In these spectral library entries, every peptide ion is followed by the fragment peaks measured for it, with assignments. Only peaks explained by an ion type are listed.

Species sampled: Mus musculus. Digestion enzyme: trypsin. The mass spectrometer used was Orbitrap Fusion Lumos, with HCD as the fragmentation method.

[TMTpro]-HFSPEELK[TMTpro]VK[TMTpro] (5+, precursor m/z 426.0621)
102.055(8) = E immonium
110.071(56) = H immonium
120.081(4) = F immonium
275.697(4) = y2(2+)
305.215(85) = intact tag
338.691(21) = b3(2+)
356.145(9) = internal PEE
442.728(3) = b5-18(2+)
451.320(100) = y1
451.738(28) = b5(2+)
491.849(23) = y3(2+)
507.255(4) = b6-18(2+)
516.260(42) = b6(2+)
526.307(5) = b8(3+)
532.378(2) = y2-18
548.391(3) = y4(2+)
550.390(38) = y2
572.802(5) = b7(2+)
901.528(2) = internal PEELK[TMTpro]
1031.511(2) = b6
Confidence in the match: 99%

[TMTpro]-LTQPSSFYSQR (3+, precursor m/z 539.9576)
101.071(24) = Q immonium
120.081(20) = F immonium
136.076(29) = Y immonium
157.097(17) = internal PS-28
158.093(5) = y1-17
167.082(6) = internal PS-18
175.119(34) = y1
185.092(11) = internal PS
207.113(10) = internal SF-28
212.103(8) = internal TQ-18
230.113(7) = internal TQ
235.108(5) = internal SF
286.151(8) = y2-17
305.215(35) = intact tag
373.184(8) = y3-17
390.210(23) = y3
390.304(18) = a1
418.299(93) = b1
486.234(4) = y8(2+)
501.337(69) = b2-18
519.347(64) = b2
536.249(7) = y4-17
553.274(58) = y4
619.412(17) = a3
629.395(15) = b3-18
647.406(72) = b3
683.315(5) = y5-17
700.342(36) = y5
769.359(5) = y6-18
787.374(79) = y6
856.395(8) = y7-18
874.407(62) = y7
953.449(20) = y8-18
971.459(100) = y8
Confidence in the match: 99%

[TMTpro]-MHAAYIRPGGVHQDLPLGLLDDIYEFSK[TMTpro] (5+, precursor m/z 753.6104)
110.071(4) = H immonium
120.081(29) = F immonium
136.076(58) = Y immonium
183.149(9) = internal LP-28
201.123(8) = internal DL-28
211.144(5) = internal LP
229.119(7) = internal DL
265.118(14) = internal YE-28
268.166(19) = internal PLG
284.197(3) = internal LGL
287.160(3) = b2(2+)
293.114(17) = internal YE
305.215(7) = intact tag
322.679(6) = b3(2+)
344.146(15) = internal LDD
358.198(4) = b4(2+)
381.249(8) = internal LPLG
399.225(3) = y4-17(2+)
436.255(6) = b1
451.320(50) = y1
457.230(3) = internal LLDD
494.334(3) = internal PLGLL
520.342(3) = y2-18
532.294(4) = b12(3+)
538.353(83) = y2
573.316(4) = b2
574.322(10) = b7(2+)
574.978(6) = b13(3+)
609.362(6) = internal PLGLLD
613.320(100) = b14(3+)
651.015(94) = b15(3+)
667.412(4) = y3-18
683.366(31) = b16(3+)
685.421(63) = y3
721.061(19) = b17(3+)
729.404(16) = b11(2+)
740.068(64) = b18(3+)
777.763(19) = b19(3+)
796.450(9) = y4-18
797.934(23) = b12(2+)
814.463(21) = y4
853.802(5) = b21(3+)
861.963(11) = b13(2+)
892.142(32) = b22(3+)
919.477(68) = b14(2+)
967.016(3) = b15-18(2+)
967.515(4) = b15-17(2+)
976.019(75) = b15(2+)
1081.088(6) = b17(2+)
1081.587(9) = b17(2+) 13C
1109.596(10) = b18(2+)
1166.146(4) = b19(2+)
1337.711(3) = b22(2+)
Confidence in the match: 99%